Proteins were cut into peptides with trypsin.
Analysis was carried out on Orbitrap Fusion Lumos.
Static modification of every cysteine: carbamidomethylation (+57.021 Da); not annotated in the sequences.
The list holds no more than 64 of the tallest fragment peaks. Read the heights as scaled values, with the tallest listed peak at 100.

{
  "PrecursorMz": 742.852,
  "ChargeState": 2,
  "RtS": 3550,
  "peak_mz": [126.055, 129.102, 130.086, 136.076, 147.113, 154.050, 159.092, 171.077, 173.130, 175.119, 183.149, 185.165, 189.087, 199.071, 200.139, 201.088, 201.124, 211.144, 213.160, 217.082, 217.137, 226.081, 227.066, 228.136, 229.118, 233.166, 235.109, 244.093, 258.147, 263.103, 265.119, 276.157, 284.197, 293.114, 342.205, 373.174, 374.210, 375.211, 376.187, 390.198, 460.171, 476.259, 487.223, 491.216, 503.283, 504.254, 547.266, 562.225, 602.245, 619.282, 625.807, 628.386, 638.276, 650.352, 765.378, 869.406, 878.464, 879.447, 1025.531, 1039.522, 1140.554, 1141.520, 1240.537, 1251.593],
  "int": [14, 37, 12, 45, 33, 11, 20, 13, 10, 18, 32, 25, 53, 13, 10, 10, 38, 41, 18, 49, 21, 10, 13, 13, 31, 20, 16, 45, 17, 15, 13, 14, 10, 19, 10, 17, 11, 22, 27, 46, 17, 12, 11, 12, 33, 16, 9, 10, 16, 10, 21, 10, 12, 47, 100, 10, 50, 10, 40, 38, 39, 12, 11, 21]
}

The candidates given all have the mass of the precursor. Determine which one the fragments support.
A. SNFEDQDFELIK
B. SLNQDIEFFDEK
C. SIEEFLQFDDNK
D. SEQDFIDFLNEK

Option D. Tally of matched b and y ions: 2 for A, 3 for B, 5 for C and 11 for D.

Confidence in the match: 99%
Interpreted peaks: 765.378 y6 | 189.087 a2 | 878.464 y7 | 217.082 b2 | 650.352 y5 | 390.198 y3 | 244.093 int QD | 1025.531 y8 | 1140.554 y9 | 201.124 int ID-28 | 129.102 y1-18 | 503.283 y4 | 147.113 y1 | 229.118 int ID | 376.187 int DFI | 625.807 y10-18(2+) | 1251.593 y10-17 | 258.147 y2-18 | 460.171 b4 | 373.174 y3-17 | 235.109 int DF-28 | 263.103 int DF | 276.157 y2 | 199.071 b2-18 | 228.136 int LN | 130.086 y1-17 | 491.216 int DFID | 200.139 int LN-28